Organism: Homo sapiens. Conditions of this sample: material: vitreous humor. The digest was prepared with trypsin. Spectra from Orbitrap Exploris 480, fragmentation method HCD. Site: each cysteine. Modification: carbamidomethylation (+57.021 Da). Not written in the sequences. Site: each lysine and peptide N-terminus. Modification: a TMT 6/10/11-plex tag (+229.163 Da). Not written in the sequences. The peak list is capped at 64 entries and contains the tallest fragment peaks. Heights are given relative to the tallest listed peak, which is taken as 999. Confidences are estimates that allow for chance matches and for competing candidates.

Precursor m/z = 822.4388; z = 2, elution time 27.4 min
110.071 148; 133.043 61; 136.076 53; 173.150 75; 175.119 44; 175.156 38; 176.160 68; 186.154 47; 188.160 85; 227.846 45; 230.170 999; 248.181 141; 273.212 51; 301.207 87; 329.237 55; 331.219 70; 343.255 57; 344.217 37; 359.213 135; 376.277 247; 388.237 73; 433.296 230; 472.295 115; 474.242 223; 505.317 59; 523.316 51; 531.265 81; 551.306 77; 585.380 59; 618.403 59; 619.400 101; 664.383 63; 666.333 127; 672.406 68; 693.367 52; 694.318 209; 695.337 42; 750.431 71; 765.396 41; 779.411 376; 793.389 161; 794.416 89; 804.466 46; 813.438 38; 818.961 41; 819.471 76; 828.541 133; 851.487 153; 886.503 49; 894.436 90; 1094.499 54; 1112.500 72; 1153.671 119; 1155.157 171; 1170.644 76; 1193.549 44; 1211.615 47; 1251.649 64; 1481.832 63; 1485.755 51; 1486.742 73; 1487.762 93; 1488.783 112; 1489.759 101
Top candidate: EN[Deamidated]GYVTMSVGK (almost certain)
PTMs: deamidation on N2; Chemical formula: C66[13C]8H120N14[15N]2O23S; Calculated mass: 1642.8642 Da; Precursor mass error: -0.7 ppm; Explained intensity: 49%; Cleavages seen: 10 of 10; Protein match: Iduronate 2-sulfatase (IDS, P22304); Location: 125-135; Species: Homo sapiens; Precursor neutral mass: 1642.863 Da; Residues whose order the peaks leave open: none
Interpreted peaks: 136.076: Imm-Y, 230.170: cleaved tag, 331.219: a1, 359.213: b1, 376.277: y1, 433.296: y2, 474.242: b2, 531.265: b3, 619.400: y4, 666.333: a4, 694.318: b4, 750.431: y5, 765.396: a5, 793.389: b5, 813.438: precursor-H2O^2+, 851.487: y6, 894.436: b6, 1094.499: b8-H2O, 1112.500: b8, 1170.644: y9, 1193.549: b9-H2O